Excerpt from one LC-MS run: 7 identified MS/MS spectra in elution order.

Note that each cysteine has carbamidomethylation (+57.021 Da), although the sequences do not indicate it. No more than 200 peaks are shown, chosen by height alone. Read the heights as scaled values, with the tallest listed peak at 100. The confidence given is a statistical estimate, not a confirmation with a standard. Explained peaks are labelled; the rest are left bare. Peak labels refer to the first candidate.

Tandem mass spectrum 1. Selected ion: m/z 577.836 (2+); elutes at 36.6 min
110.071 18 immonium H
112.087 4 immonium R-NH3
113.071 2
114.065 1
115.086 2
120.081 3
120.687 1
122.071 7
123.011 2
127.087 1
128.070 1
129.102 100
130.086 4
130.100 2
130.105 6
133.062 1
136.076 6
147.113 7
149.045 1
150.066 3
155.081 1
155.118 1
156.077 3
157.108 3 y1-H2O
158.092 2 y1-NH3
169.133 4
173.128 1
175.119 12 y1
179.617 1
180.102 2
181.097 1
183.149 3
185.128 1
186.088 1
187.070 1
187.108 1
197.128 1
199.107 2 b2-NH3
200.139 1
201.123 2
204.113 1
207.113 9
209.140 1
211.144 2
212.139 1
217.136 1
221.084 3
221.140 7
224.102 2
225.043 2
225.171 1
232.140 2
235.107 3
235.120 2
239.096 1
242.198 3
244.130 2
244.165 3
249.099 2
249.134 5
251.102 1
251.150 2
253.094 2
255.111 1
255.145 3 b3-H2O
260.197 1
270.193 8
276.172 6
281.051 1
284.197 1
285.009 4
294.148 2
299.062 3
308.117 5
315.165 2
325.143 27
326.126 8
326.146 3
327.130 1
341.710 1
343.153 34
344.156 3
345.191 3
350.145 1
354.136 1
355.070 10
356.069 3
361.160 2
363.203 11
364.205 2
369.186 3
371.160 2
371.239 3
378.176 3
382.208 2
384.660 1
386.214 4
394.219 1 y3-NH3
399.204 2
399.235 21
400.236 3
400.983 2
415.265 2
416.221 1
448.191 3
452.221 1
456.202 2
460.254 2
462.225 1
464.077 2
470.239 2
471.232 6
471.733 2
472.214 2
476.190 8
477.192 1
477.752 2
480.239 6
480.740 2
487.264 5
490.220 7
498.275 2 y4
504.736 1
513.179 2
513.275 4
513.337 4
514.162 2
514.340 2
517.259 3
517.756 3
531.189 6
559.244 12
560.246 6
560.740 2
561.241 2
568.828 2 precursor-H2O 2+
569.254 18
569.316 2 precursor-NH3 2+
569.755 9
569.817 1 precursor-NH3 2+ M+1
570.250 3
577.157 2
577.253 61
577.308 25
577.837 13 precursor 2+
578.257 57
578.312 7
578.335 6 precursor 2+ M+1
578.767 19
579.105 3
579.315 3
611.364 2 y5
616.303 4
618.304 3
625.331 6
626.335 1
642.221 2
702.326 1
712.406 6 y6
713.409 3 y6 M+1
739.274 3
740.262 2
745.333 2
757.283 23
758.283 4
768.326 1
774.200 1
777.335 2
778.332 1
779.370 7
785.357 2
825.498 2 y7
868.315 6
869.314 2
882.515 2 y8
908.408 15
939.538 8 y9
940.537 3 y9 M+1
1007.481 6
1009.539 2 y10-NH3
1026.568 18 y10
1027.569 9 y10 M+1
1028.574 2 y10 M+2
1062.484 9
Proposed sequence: KSGGITISHVR [high, 90%]

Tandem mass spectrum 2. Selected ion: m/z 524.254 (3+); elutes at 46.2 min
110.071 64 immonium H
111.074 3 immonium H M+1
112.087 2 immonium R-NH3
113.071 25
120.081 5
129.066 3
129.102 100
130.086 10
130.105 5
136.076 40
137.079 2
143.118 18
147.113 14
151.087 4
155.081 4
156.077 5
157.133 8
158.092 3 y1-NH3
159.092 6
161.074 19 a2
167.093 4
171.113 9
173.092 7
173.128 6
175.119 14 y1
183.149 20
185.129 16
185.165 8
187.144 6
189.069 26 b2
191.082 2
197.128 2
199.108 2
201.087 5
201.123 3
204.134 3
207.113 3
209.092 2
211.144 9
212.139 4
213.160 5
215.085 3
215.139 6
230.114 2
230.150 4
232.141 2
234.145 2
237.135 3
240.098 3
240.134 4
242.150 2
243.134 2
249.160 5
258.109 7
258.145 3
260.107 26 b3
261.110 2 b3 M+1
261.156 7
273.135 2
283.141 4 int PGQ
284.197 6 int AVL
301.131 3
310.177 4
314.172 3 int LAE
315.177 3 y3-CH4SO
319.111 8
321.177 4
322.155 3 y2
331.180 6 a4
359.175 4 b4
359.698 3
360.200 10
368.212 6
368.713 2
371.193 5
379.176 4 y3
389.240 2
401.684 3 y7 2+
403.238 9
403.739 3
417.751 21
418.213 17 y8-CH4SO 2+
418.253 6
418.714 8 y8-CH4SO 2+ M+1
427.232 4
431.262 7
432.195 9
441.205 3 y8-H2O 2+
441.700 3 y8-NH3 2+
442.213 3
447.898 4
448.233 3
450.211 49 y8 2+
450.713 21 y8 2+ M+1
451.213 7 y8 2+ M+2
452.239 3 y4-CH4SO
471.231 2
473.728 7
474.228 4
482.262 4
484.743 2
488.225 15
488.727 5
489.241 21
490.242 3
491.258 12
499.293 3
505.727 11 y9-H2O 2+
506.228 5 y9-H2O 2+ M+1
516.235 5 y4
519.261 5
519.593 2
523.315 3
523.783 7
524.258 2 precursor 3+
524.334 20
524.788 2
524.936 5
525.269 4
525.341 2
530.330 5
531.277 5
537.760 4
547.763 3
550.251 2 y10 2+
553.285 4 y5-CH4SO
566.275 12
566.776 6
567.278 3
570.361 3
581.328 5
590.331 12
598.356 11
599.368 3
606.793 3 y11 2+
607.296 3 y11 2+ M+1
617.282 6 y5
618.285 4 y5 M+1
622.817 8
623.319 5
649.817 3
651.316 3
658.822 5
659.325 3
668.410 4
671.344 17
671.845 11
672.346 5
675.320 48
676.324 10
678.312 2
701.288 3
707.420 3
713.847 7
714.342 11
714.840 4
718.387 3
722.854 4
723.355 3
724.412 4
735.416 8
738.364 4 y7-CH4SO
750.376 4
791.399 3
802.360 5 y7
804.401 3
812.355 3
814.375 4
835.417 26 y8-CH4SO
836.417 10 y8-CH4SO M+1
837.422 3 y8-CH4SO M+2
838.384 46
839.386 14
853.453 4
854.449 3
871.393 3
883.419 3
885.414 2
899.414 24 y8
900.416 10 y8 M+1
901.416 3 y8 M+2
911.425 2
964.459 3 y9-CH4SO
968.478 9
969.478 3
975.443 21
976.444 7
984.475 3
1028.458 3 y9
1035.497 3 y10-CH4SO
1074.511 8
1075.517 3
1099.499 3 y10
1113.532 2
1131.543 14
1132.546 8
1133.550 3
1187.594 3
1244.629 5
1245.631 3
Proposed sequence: GMAVLAEPGQTHGM(+15.99)R [very high, 99%]

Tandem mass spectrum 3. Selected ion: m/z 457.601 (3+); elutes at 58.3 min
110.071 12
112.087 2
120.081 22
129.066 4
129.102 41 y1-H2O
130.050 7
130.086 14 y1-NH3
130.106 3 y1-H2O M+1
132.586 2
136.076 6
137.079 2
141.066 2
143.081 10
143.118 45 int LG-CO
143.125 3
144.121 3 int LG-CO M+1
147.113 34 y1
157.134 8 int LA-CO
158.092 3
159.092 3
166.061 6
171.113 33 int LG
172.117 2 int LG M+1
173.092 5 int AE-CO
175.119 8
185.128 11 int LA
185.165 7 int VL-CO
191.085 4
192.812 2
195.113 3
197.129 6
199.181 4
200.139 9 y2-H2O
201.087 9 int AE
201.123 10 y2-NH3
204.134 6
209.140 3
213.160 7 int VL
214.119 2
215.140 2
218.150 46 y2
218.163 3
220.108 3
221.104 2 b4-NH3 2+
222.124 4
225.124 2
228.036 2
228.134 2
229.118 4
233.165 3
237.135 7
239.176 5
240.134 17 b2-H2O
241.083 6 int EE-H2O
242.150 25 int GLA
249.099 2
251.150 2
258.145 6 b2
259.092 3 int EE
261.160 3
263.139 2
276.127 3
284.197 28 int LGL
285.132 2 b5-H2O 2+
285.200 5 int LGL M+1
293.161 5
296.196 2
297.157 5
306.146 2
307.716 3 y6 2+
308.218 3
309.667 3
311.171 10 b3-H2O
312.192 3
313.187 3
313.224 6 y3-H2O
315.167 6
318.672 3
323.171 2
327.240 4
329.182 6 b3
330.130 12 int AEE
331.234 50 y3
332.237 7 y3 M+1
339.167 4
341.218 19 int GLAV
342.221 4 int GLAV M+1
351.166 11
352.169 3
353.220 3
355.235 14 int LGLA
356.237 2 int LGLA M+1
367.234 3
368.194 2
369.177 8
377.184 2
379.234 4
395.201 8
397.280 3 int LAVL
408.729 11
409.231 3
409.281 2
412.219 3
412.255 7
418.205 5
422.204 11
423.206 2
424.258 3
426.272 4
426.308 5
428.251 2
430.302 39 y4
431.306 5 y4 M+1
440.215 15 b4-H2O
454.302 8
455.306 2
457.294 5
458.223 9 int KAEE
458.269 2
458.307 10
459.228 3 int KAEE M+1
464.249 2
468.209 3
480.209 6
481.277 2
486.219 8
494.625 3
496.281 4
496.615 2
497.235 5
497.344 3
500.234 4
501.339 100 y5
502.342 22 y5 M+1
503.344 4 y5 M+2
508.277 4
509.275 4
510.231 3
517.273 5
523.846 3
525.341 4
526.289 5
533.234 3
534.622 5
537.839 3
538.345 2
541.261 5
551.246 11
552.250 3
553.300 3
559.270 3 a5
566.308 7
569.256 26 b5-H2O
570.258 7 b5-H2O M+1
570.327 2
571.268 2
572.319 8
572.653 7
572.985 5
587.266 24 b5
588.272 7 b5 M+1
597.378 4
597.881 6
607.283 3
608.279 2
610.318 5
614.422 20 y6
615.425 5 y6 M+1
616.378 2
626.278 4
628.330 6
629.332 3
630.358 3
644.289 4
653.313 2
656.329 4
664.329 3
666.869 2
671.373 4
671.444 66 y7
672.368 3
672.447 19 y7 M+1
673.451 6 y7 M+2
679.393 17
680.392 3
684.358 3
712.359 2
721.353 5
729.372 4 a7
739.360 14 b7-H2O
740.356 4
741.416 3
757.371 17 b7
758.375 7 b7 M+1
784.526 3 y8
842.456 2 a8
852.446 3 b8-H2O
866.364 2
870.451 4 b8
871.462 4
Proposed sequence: EKAEELGLAVLAK [very high, 99%]

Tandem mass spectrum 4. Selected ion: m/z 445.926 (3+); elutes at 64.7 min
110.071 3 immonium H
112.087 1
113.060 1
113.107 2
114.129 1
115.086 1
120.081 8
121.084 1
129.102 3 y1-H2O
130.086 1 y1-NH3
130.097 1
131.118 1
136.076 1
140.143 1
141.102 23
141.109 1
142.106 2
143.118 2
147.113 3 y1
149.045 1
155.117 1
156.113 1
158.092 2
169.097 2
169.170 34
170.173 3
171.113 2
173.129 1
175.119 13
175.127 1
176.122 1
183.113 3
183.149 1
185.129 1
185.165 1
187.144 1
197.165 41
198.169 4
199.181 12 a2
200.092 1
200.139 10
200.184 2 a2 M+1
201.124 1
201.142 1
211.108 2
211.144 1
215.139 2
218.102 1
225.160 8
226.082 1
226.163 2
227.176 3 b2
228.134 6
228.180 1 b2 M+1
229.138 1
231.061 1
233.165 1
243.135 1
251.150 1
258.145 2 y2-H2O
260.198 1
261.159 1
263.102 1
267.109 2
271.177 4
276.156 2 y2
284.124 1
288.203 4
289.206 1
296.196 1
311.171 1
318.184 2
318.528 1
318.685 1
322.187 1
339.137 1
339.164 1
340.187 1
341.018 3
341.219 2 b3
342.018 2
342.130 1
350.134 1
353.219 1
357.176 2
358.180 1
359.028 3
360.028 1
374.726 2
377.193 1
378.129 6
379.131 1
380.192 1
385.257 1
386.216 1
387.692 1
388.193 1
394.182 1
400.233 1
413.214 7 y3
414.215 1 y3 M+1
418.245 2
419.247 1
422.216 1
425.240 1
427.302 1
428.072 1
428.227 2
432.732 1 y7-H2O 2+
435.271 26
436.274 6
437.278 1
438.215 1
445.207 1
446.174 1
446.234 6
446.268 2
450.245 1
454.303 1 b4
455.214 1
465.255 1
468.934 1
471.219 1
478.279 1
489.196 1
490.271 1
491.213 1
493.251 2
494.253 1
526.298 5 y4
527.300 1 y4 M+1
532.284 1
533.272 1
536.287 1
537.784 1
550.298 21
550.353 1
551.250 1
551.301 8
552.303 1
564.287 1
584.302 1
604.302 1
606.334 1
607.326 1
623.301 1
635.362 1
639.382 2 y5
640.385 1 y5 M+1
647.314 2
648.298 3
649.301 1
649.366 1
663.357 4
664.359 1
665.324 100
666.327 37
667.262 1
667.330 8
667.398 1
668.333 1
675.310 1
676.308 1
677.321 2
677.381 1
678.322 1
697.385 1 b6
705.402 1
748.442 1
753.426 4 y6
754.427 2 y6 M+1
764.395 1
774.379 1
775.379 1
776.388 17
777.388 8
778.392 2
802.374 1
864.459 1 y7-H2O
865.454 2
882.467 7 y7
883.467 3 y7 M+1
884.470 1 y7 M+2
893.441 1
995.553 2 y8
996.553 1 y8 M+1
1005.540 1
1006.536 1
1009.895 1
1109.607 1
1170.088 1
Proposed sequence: LLNLENILHEK [high, 90%]

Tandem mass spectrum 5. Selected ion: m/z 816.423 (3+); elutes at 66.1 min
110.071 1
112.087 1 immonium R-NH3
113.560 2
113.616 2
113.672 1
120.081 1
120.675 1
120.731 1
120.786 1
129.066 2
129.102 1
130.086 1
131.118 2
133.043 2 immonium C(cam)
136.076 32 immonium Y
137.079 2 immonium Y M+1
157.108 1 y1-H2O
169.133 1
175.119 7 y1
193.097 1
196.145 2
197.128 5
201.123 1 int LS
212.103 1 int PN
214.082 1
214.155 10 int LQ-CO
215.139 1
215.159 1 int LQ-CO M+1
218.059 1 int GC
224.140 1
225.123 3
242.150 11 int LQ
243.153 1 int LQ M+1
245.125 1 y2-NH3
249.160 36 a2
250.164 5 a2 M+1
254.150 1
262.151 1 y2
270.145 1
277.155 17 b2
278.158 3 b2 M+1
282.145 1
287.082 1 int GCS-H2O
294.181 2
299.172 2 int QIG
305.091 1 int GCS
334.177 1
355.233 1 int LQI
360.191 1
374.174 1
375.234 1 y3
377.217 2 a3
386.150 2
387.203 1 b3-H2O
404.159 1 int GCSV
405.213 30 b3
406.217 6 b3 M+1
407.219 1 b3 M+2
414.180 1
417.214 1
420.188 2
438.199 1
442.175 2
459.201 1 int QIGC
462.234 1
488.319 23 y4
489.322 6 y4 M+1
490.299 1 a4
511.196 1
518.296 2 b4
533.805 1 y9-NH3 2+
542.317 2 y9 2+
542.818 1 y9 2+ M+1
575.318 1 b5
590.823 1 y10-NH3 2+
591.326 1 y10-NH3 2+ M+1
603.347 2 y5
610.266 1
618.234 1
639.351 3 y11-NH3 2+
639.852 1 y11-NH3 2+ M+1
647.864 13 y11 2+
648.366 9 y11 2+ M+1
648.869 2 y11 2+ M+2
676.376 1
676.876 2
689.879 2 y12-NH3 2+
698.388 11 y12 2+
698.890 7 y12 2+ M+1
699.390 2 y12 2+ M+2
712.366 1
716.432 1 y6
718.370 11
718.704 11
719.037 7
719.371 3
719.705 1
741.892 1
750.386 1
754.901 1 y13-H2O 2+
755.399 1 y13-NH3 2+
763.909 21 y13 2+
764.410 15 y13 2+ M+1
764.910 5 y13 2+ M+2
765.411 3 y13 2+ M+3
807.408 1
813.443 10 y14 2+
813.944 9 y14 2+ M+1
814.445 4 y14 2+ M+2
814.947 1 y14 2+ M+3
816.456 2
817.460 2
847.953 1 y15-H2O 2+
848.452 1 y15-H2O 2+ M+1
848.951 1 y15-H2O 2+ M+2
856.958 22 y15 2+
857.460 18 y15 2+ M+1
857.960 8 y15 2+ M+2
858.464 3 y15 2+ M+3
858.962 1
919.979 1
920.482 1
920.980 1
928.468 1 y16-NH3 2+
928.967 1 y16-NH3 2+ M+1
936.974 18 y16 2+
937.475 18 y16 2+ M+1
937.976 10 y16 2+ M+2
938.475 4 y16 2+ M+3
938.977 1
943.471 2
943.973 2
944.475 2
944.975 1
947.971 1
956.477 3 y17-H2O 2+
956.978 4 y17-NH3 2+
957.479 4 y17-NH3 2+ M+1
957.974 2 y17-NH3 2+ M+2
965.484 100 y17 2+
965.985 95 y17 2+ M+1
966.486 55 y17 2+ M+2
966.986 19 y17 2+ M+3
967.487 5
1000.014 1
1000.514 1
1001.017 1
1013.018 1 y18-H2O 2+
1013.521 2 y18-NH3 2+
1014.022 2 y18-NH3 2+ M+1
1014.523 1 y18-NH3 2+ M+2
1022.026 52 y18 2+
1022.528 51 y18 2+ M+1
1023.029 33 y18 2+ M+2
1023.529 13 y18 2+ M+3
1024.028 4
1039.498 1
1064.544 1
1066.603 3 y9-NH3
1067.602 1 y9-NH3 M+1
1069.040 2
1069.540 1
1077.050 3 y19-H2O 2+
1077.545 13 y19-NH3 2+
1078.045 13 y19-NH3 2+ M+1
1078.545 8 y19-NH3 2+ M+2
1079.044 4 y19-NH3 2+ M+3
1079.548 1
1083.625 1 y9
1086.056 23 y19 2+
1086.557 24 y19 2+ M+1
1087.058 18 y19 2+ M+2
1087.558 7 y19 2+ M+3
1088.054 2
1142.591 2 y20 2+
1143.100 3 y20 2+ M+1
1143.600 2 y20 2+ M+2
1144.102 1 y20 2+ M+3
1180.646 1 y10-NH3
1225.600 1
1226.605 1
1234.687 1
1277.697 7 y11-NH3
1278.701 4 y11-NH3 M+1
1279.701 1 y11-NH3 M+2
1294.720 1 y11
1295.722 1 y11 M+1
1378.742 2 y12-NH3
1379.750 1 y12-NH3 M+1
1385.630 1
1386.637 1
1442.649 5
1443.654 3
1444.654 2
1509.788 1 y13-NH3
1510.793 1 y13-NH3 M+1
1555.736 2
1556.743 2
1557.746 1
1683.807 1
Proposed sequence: YLQIGCSVMTPNPNRLDLLSR [very high, 99%]

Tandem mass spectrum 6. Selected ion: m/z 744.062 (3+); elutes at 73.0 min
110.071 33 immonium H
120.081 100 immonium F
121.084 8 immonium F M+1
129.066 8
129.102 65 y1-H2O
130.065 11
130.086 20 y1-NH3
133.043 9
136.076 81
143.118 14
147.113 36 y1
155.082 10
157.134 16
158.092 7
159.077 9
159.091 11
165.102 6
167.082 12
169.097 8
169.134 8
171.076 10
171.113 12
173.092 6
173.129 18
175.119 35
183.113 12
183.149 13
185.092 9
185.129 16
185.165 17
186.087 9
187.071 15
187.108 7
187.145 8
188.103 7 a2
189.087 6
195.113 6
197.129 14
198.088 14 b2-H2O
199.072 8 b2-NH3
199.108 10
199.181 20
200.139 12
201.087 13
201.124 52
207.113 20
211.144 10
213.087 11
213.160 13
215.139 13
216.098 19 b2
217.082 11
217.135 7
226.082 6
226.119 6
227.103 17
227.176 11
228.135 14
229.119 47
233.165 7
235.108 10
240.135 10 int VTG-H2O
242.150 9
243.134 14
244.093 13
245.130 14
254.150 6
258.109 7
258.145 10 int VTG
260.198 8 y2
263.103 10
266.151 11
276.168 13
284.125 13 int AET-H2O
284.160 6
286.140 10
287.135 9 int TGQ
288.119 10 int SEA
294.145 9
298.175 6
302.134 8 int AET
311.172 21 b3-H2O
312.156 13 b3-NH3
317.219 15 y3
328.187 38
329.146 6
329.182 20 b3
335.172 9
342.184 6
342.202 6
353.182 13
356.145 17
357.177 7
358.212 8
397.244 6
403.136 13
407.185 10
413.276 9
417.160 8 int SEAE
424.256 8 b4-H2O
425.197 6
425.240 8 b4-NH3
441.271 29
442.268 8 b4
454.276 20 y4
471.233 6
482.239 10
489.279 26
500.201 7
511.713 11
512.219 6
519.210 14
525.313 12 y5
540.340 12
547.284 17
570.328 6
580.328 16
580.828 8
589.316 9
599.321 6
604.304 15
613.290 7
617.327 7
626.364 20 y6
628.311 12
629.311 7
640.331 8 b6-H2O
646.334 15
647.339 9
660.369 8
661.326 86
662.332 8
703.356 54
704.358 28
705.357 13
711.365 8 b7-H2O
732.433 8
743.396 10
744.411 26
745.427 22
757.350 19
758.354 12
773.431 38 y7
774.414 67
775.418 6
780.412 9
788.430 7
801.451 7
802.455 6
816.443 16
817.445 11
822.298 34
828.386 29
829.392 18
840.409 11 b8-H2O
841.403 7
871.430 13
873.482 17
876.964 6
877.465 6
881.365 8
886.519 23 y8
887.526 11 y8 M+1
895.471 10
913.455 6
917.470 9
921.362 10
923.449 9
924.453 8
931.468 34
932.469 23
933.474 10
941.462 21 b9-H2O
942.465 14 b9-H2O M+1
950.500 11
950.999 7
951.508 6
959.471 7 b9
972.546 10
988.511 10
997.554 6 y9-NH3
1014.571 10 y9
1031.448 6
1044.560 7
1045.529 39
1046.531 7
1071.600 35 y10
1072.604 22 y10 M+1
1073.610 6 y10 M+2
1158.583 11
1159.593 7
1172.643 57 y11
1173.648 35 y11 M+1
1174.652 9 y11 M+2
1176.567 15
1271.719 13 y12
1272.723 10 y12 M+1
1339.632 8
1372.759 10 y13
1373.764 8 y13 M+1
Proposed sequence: QSIISEAETVTGQLFTAHGIK [very high, 99%]

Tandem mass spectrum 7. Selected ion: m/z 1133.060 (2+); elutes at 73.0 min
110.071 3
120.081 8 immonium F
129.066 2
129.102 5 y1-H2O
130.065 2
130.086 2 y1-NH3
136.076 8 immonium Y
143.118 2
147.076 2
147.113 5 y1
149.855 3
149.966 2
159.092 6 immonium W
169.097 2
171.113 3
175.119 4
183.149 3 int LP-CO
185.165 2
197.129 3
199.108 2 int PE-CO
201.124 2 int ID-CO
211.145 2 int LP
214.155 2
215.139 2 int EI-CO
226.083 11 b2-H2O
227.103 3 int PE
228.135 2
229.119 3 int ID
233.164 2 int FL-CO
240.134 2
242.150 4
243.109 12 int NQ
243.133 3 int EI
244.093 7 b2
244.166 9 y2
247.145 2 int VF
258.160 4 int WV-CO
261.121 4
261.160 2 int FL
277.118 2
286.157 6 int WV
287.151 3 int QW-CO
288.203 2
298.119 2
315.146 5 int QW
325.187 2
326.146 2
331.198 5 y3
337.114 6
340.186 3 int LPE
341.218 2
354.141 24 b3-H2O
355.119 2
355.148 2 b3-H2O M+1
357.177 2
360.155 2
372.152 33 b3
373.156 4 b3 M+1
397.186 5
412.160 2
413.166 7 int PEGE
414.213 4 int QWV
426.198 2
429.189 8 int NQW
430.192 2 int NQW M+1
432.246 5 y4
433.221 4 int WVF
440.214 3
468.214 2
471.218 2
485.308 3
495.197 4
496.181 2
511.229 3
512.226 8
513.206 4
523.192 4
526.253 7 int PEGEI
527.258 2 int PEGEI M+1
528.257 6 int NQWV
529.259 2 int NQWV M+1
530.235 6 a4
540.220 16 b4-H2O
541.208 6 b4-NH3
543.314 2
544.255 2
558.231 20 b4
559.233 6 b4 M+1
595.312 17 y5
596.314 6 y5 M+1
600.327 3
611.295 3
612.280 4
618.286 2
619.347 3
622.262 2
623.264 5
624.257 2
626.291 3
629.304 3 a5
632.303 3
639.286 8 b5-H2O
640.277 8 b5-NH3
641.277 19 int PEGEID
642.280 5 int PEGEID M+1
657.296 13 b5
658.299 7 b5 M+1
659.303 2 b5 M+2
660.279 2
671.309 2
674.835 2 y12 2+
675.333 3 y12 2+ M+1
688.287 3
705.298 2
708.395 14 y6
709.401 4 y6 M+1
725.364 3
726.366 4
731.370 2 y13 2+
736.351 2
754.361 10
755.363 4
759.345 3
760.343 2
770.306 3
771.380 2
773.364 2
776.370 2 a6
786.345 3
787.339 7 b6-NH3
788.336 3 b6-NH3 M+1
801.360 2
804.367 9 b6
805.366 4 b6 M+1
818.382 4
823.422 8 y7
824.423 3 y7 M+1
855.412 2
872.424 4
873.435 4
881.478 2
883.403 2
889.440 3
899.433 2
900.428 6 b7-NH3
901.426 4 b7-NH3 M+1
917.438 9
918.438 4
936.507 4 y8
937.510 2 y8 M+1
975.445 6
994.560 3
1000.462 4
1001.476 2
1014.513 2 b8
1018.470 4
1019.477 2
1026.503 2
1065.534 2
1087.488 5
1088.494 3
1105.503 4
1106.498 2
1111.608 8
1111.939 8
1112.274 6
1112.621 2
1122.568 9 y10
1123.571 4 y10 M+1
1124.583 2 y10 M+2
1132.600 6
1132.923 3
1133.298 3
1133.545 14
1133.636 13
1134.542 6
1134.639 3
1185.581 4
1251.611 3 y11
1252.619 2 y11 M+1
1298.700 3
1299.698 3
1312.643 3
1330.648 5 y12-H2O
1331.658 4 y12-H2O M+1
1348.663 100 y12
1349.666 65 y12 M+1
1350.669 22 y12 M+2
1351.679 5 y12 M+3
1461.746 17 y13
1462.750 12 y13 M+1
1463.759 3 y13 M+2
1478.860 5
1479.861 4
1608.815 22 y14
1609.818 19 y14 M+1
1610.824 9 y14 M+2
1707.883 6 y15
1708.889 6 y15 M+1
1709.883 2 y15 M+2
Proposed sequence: ENQWVFLPEGEIDIYTSPK [very high, 99%]

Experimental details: Proteins were digested with trypsin. The spectra come from Orbitrap Exploris 480, and fragmentation was by HCD.